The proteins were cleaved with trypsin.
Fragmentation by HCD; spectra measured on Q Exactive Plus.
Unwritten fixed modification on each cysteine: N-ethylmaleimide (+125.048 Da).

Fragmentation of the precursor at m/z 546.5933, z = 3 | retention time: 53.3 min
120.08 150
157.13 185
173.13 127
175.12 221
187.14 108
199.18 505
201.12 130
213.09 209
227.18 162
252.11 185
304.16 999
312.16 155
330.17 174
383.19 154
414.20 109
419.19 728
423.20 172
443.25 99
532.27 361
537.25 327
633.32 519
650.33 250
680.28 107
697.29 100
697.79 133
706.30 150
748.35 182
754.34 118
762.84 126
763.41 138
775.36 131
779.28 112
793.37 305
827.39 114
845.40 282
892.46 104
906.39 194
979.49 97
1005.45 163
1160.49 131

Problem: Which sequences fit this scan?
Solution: IINHSCPDTIDER
Est. probability: 99%

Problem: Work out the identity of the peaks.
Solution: {"y1": 175.12, "a2": 199.18, "internal-PD": 213.09, "b2": 227.18, "internal-NH": 252.11, "y2": 304.16, "y7-H2O 2+": 414.20, "y3": 419.19, "y7 2+": 423.20, "y4": 532.27, "y5": 633.32, "y11-H2O 2+": 697.29, "y11-NH3 2+": 697.79, "y11 2+": 706.30, "y6": 748.35, "y12-NH3 2+": 754.34, "y12 2+": 762.84, "b6-H2O": 775.36, "b6": 793.37, "y7-H2O": 827.39, "y7": 845.40, "b8": 1005.45, "y9": 1160.49}
Likely co-fragmented peptide: LSELLSQM[+15.9949]R, charge 2, m/z 546.79; its peaks: b2 201.12, b3 330.17, b4 443.25, y4 537.25, y5 650.33, y6 763.41, y7 892.46, y8 979.49